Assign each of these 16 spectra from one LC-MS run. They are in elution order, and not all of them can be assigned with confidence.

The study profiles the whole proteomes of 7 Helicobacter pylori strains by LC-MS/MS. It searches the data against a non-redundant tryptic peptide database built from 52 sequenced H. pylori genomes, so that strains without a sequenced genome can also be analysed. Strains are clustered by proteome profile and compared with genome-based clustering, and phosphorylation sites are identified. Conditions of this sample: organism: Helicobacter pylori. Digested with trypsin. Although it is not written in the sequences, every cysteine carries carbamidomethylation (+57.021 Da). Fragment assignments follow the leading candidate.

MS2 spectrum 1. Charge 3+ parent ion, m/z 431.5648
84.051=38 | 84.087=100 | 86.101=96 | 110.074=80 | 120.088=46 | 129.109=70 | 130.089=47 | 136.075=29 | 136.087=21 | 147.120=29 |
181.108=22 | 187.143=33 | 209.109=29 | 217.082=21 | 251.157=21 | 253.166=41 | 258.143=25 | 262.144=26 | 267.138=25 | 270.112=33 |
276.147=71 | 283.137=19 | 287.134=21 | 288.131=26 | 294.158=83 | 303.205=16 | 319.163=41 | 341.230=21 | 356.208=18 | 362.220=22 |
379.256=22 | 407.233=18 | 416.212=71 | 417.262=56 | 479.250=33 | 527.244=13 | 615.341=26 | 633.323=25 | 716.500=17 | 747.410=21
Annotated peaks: nothing assigned
Best match: no reliable match

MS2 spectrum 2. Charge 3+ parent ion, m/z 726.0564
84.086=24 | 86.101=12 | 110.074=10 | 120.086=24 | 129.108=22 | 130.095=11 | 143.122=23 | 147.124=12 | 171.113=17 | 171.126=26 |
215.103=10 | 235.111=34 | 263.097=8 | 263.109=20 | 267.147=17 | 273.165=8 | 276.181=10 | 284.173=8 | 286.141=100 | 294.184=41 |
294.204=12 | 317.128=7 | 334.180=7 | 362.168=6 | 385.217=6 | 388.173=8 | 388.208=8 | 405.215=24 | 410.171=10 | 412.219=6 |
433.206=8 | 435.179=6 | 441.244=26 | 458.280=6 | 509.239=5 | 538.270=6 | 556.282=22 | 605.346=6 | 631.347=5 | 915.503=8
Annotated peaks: nothing assigned
Best match: no reliable match

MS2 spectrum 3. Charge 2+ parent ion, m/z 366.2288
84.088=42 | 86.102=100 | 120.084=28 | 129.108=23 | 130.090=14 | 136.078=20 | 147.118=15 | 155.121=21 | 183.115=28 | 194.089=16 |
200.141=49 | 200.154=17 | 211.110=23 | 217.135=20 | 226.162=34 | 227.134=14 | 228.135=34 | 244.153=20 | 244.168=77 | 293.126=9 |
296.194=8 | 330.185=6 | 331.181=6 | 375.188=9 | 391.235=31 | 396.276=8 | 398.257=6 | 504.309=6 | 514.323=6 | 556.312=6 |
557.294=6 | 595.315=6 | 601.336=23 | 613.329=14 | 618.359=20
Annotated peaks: nothing assigned
Best match: none found

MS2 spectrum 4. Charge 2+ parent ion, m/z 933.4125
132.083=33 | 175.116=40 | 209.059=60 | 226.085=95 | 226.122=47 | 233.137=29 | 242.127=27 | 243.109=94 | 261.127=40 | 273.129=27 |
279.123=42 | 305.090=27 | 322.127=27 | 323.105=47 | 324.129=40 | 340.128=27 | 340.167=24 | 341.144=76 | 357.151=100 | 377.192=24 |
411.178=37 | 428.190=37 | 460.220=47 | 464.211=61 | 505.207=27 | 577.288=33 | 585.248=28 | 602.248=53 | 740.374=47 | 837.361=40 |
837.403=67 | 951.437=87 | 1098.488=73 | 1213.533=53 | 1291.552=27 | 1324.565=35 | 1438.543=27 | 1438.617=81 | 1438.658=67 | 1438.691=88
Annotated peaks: nothing assigned
Best match: no reliable match

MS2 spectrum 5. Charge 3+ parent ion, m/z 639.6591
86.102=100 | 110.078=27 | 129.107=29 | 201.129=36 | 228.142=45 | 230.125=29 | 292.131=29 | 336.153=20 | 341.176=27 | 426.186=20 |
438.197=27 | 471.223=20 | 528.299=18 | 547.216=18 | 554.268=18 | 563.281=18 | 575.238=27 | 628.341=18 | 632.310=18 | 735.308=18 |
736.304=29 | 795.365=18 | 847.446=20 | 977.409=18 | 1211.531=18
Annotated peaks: nothing assigned
Best match: unidentified

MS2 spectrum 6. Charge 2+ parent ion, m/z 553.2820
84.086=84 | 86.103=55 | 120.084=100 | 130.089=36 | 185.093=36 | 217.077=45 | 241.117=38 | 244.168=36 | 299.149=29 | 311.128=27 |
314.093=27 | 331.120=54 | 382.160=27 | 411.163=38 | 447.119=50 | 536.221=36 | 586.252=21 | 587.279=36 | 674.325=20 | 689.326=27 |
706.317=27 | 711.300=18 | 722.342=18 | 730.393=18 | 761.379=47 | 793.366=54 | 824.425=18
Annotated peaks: nothing assigned
Best match: no confident match

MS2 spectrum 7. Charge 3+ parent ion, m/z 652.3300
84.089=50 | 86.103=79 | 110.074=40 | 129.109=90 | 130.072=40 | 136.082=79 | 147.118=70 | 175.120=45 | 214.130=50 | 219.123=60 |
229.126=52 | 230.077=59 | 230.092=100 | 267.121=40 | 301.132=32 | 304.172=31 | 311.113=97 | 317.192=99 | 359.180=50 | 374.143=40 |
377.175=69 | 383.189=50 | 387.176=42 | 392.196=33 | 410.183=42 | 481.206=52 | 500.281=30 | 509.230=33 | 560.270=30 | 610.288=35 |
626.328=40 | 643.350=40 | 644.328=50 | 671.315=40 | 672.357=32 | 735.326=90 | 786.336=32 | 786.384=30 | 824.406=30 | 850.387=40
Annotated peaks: nothing assigned
Best match: unknown

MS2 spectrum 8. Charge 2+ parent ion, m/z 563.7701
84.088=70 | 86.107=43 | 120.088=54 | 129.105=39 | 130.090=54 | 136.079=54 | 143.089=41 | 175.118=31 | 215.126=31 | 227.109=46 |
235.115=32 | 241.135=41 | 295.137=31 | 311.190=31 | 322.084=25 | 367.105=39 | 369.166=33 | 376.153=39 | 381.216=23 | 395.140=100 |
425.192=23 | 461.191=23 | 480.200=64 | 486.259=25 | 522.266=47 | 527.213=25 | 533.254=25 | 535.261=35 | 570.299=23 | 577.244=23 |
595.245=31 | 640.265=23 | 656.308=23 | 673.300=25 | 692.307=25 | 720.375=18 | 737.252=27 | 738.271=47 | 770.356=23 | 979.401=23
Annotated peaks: nothing assigned
Best match: unassigned

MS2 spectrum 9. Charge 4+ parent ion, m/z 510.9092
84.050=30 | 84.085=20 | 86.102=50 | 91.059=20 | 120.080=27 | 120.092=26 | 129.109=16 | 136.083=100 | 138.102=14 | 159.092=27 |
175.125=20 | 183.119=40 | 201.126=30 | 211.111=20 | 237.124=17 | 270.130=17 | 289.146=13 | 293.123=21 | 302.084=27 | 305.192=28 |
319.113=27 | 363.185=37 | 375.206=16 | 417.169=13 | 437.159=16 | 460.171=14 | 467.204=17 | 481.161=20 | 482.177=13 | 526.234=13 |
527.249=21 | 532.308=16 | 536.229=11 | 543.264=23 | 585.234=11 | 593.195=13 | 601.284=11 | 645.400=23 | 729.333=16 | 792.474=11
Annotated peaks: nothing assigned
Best match: unassigned

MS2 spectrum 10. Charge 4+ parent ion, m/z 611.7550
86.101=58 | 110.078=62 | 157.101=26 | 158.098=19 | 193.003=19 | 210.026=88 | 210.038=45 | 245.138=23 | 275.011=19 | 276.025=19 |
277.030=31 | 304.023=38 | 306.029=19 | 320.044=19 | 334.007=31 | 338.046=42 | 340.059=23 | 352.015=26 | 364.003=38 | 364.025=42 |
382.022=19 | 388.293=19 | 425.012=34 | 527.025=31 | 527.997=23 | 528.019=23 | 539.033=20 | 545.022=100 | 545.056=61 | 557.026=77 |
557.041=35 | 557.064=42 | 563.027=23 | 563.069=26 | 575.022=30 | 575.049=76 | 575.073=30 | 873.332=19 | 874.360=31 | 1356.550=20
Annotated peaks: nothing assigned
Best match: none found

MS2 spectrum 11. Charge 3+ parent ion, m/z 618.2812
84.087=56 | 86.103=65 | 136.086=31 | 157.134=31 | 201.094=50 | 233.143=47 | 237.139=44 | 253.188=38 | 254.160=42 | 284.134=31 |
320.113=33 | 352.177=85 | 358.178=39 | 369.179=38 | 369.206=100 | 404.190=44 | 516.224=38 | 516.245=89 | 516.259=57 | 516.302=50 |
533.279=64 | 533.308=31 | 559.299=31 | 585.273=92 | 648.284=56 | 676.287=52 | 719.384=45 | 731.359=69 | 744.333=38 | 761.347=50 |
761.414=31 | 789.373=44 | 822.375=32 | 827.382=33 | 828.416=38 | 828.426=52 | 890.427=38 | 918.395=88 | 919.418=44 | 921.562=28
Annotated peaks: nothing assigned
Best match: no peptide assigned

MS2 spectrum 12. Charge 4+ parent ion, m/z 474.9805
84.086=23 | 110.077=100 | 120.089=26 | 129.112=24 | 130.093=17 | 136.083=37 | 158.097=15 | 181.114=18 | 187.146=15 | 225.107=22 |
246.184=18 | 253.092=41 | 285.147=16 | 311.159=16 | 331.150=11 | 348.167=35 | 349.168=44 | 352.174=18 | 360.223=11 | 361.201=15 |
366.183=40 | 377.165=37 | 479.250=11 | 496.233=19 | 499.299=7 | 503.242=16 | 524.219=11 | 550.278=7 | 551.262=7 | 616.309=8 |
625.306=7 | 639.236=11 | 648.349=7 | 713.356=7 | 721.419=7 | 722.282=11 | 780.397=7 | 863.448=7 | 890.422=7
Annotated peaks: nothing assigned
Best match: unassigned

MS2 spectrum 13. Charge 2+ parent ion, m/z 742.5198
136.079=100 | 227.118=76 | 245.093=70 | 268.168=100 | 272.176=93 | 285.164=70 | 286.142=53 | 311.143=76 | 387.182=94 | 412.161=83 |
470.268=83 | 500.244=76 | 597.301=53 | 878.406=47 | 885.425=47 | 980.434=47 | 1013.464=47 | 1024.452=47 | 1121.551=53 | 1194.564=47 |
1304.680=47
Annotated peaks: nothing assigned
Best match: no peptide assigned

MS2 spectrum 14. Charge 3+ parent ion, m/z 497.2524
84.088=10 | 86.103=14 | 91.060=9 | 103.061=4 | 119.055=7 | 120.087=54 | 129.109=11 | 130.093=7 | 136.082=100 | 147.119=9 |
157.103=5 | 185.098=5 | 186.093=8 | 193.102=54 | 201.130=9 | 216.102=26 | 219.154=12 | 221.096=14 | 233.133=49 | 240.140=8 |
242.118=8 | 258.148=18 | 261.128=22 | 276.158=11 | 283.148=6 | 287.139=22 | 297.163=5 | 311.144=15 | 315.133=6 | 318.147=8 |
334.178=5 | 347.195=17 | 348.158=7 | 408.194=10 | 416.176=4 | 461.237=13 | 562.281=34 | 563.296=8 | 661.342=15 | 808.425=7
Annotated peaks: 276.158 y2 | 347.195 y3 | 461.237 y4 | 562.281 y5 | 661.342 y6 | 808.425 y7 | 221.096 b2 | 334.178 b3 | 258.148 y2-H2O | 193.102 a2 | 287.139 int TNA | 315.133 int NAE | 348.158 int SPY | 408.194 int PYF | 416.176 int TNAE
Best match: GYLSPYFVTNAEK via the M+1 peak
Posterior probability: 0.90
Other possibilities: n/a

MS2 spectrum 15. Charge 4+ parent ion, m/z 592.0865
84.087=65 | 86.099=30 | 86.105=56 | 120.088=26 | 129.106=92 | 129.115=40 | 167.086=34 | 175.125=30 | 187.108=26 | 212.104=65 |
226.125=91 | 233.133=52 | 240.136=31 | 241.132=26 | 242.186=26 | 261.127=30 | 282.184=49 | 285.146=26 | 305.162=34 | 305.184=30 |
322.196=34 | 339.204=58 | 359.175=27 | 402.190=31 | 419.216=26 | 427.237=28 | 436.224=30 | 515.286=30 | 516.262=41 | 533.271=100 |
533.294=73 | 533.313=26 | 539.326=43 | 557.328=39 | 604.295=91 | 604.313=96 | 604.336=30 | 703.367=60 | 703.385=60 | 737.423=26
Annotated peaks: 175.125 y1 | 322.196 y2 | 436.224 y3 | 533.294 y4 | 604.313 y5 | 703.385 y6 | 533.313 y14^3 | 187.108 b2 | 557.328 b5 | 305.162 y2-NH3 | 419.216 y3-NH3 | 516.262 y4-NH3 | 282.184 b3-H2O | 539.326 b5-H2O | 339.204 int PQI | 359.175 int PNF | 427.237 int PNSK | 86.099 Imm-L/I | 129.115 Imm-R
Best match: VSIKEPNSKPQILEVVAPNFR
Posterior probability: 0.75
Other possibilities: VSVKEPNSKPQILEIVAPNFR 0.15

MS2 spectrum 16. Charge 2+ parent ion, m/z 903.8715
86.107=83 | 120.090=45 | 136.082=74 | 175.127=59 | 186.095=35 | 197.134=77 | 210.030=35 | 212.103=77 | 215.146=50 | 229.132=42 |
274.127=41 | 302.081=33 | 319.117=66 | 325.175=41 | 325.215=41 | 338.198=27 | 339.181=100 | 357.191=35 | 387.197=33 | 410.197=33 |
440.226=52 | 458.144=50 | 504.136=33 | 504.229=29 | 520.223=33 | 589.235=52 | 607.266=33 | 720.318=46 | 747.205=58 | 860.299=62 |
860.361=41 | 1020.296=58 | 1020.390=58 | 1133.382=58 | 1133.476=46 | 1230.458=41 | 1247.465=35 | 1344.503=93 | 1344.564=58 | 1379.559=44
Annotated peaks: nothing assigned
Best match: unassigned